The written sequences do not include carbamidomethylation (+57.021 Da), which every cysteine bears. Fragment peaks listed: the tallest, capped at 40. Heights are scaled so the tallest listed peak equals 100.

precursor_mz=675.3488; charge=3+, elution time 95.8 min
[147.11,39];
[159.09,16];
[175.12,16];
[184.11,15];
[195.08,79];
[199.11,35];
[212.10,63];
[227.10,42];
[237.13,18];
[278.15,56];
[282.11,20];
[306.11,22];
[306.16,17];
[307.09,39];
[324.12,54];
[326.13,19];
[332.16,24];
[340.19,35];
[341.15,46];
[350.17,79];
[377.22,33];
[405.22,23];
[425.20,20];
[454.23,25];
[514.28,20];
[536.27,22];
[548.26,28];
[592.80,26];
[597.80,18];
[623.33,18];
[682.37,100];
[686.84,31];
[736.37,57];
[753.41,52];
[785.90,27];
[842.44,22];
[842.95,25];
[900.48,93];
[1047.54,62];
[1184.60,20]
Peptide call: NPELVVGMHFFAPAHVMK
Match confidence: firm
Modifications: none
Formula: C94H142N24O22S2
Theoretical neutral mass: 2023.0172 Da
Error: +3.6 ppm
Matched intensity: 81%
Bonds covered: 14 of 17
From protein: Peroxisomal bifunctional enzyme (ehhadh, A0A8C4NT06)
Position in protein: 420-437
Organism: Dicentrarchus labrax
Order not shown by the fragments: N1-P2, G7-M8, P13-A14
Peaks accounted for: 147.11 is y(1), 184.11 is a(2), 195.08 is b(2)-NH3, 199.11 is internal-PE-CO, 212.10 is b(2), 227.10 is internal-PE, 237.13 is internal-HV, 278.15 is y(2), 306.16 is internal-PAH, 324.12 is b(3)-NH3, 326.13 is internal-GMH, 340.19 is internal-PEL, 341.15 is b(3), 377.22 is y(3), 405.22 is internal-PAHV, 425.20 is internal-VGMH, 454.23 is b(4), 514.28 is y(4), 536.27 is b(5)-NH3, 592.80 is y(10)(2+), 682.37 is y(6), 686.84 is y(12)(2+), 736.37 is y(13)(2+), 753.41 is y(7), 785.90 is y(14)(2+), 842.44 is y(15)(2+), 842.95 is y(15)(2+) 13C, 900.48 is y(8), 1047.54 is y(9), 1184.60 is y(10)

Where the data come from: The sample was obtained from Dicentrarchus labrax. Recorded for this sample: material: liver; time: 85 days of feeding. The digestion used trypsin. Acquisition was done on Q Exactive.